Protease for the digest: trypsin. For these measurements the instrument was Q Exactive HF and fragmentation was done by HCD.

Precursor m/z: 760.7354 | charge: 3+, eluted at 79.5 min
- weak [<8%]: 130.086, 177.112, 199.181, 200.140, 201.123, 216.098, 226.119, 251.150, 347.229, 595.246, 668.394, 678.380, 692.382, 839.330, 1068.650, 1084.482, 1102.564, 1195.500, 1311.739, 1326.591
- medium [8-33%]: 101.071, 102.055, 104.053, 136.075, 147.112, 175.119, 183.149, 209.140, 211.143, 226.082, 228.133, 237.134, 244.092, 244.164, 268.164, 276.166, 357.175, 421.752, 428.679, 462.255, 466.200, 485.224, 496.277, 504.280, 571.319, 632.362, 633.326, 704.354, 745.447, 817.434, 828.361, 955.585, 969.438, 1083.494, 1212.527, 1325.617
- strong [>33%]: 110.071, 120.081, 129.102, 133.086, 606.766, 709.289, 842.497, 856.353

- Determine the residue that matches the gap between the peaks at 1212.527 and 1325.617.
  Between the peaks lies a gap of 113.090, matching leucine or isoleucine (L/I), for which the residue mass is 113.084.

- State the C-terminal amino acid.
  Lysine, K.

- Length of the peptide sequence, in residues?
  Residues: 20.

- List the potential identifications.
  1) HVNDENFLNELLPLGLDSLK: 99%

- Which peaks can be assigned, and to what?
  102.06 imm(E), 110.07 imm(H), 120.08 imm(F), 129.10 y1-18, 130.09 y1-17, 147.11 y1, 183.15 internal-LP-28, 200.14 internal-LN-28, 201.12 internal-SL, 209.14 a2, 211.14 internal-LP, 216.10 internal-EN-28, 226.08 internal-EN-18, 228.13 internal-LN, 237.13 b2, 244.09 internal-EN, 268.16 internal-PLG, 347.23 y3, 357.18 internal-LNE, 421.75 y8^2, 428.68 b7^2, 462.26 y4, 466.20 b4, 485.22 b8^2, 496.28 internal-PLGLD, 595.25 b5, 606.77 b10^2, 632.36 y6, 709.29 b6, 745.45 y7, 828.36 a7, 839.33 b7-17, 842.50 y8, 856.35 b7, 955.59 y9, 969.44 b8, 1083.49 b9, 1195.50 b10-17, 1212.53 b10, 1311.74 y12, 1325.62 b11

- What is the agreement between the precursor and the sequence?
  Expected m/z 760.7339; deviation +2.0 ppm.